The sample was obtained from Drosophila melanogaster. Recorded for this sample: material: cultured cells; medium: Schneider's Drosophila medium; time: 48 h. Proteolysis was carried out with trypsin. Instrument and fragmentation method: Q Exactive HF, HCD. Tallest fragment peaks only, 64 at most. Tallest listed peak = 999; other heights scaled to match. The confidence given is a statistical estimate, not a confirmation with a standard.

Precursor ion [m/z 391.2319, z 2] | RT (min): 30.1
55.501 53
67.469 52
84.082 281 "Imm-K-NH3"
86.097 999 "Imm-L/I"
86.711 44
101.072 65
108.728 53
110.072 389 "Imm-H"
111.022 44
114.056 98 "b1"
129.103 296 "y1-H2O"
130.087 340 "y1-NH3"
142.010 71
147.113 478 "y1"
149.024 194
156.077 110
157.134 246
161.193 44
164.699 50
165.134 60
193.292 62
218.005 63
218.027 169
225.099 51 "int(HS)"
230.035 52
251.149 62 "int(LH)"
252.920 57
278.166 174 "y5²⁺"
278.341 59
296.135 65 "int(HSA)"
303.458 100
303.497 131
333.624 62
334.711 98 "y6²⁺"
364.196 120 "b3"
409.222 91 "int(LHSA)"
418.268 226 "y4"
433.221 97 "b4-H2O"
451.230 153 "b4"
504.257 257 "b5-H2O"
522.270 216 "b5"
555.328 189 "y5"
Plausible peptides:
1) (ac)-ALHSAIK: 99%
Calculated monoisotopic mass: 780.4494 Da; Error: -0.2 ppm; Matched intensity: 72%; Bond coverage: 6 of 6; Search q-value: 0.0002; Source protein: V-type proton ATPase subunit F 1 (Vha14-1, Q24583)